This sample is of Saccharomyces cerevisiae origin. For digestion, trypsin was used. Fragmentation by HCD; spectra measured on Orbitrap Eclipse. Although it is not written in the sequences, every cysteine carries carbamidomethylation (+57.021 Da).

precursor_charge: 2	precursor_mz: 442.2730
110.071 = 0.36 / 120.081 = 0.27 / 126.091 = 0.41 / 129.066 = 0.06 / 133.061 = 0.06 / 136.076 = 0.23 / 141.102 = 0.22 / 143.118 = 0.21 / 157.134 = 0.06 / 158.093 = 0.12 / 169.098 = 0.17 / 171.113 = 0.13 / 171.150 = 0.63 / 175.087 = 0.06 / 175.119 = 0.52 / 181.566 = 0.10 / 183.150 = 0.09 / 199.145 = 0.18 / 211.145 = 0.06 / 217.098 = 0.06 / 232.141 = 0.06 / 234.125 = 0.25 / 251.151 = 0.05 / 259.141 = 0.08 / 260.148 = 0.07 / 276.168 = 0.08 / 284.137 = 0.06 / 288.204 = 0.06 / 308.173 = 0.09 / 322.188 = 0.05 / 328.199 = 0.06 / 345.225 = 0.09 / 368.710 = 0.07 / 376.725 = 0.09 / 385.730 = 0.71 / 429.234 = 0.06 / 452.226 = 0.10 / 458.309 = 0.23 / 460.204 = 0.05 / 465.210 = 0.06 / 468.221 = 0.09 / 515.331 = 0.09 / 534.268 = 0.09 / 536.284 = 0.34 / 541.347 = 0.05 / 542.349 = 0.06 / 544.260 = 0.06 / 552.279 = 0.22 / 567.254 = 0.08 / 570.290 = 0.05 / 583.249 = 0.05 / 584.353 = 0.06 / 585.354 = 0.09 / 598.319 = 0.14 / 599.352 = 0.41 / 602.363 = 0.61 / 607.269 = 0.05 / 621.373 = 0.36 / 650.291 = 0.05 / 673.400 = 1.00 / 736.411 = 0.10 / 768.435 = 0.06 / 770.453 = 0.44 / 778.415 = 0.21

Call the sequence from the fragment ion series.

The precursor at m/z 442.2730 with charge 2+ has a neutral mass of 882.531 Da.

From a start of water plus a proton (19.018), the y ions read from the C-terminal end:
y1 175.119: +156.101 = R
y2 288.204: +113.085 = L/I
y4 515.331: +227.127 = tentatively A + R, or L/I + N, or Q + V, order unknown
y5 602.363: +87.032 = S
y6 673.400: +71.037 = A
y7 770.453: +97.053 = P
Last y -> MH+ (whole peptide): 113.09 = L/I

So far the sequence reads LPAS<gap 227.127>LR, with masses in place of the unread parts. Leu and Ile weigh the same, so both are written L.

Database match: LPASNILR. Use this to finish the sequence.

227.127 Da is NI, whose residues add up to 227.127.
Its calculated mass is 882.529 Da, and the precursor gives 882.531.

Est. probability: 99%
Peak identities:
  175.119 y1+
  288.204 y2+
  515.331 y4+
  602.363 y5+
  673.400 y6+
  770.453 y7+
  385.730 y7++
  211.145 b2+
  158.093 y1-NH3+
  584.353 y5-H2O+
  328.199 y6-H2O++
  376.725 y7-H2O++
  183.150 a2+